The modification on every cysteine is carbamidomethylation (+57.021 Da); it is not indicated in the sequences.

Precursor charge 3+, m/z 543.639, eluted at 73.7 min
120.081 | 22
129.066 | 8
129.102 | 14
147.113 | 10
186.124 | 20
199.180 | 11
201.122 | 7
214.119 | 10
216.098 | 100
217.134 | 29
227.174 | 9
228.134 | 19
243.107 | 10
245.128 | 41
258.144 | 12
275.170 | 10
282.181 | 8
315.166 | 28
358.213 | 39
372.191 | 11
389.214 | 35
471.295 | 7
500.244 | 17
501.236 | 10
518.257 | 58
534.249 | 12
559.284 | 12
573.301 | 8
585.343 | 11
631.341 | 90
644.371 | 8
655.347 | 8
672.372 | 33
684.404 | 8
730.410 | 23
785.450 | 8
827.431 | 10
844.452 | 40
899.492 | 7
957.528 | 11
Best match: TNVPFLLNVLENQK (99%)
Molecular formula: C74H121N19O22 | Theoretical neutral mass: 1627.8934 Da | Explained intensity: 93% | Backbone bonds with an ion: 11 of 13 | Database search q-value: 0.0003 | Protein match: Pyruvate carboxylase (PSYICH_LOCUS11609, A0A9P0CYZ9) | Neutral mass: 1627.895 Da | Stretches of unproven order: T1-N2, P4-F5
Peak labels:
m/z 120.081: Imm-F
m/z 129.102: y1-H2O
m/z 147.113: y1
m/z 186.124: int(NV-CO)
m/z 199.180: int(LL-CO)
m/z 214.119: int(NV)
m/z 216.098: b2
m/z 217.134: int(PF-CO)
m/z 227.174: int(LL)
m/z 228.134: int(LN)
m/z 243.107: int(NQ)
m/z 245.128: int(PF)
m/z 258.144: y2-NH3
m/z 275.170: y2
m/z 315.166: b3
m/z 358.213: int(PFL)
m/z 372.191: y3-NH3
m/z 389.214: y3
m/z 471.295: int(PFLL)
m/z 500.244: y4-H2O
m/z 518.257: y4
m/z 559.284: b5
m/z 585.343: int(PFLLN)
m/z 631.341: y5
m/z 655.347: b6-NH3
m/z 672.372: b6
m/z 684.404: int(PFLLNV)
m/z 730.410: y6
m/z 785.450: b7
m/z 827.431: y7-NH3
m/z 844.452: y7
m/z 899.492: b8
m/z 957.528: y8

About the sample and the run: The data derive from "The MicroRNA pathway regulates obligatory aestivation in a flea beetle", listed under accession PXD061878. The biological source of the sample is Psylliodes chrysocephalus. Sample details: material: whole body, adult females (pool of 4). The proteins underwent trypsin digestion. Fragment spectra were generated by HCD and measured on Q Exactive.